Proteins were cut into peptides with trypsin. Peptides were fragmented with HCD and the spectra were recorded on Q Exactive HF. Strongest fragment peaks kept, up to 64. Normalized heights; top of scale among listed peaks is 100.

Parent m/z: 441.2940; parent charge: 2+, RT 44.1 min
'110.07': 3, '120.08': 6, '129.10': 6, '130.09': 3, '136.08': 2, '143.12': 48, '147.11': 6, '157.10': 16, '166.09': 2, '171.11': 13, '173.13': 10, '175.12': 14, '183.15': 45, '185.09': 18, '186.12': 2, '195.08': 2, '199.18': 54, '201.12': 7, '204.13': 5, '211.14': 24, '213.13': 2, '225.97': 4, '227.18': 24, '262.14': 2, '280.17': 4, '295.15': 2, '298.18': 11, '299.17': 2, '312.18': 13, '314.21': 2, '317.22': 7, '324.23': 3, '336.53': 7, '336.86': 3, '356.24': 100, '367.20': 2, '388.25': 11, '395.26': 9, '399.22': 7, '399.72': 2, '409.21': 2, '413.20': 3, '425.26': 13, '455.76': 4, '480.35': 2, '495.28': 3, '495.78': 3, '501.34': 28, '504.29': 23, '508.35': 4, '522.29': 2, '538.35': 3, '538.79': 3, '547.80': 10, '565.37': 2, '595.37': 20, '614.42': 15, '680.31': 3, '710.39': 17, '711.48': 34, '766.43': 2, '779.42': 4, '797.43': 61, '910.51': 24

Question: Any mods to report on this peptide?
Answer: Modifications to report: none.

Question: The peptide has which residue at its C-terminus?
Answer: It is lysine (K).

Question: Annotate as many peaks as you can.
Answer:
  129.10 y1-H2O+
  130.09 y1-NH3+
  143.12 a2+
  147.11 y1+
  171.11 b2+
  186.12 y2-H2O+
  204.13 y2+
  317.22 y3+
  324.23 int. PLI
  356.24 y7++
  388.25 y4+
  395.26 int. PLIA
  501.34 y5+
  508.35 int. PLIAL
  565.37 b6+
  614.42 y6+
  711.48 y7+

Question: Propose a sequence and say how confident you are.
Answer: AVPLIALGK [99%]

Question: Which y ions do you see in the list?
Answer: y1, y2, y3, y4, y5, y6 and y7.

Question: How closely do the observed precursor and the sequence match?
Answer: m/z (calc) = 441.2946; error = -1.3 ppm.

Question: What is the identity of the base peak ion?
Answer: The ion at m/z 356.24 is y7++, corresponding to the last 7 residues (PLIALGK), charge 2+.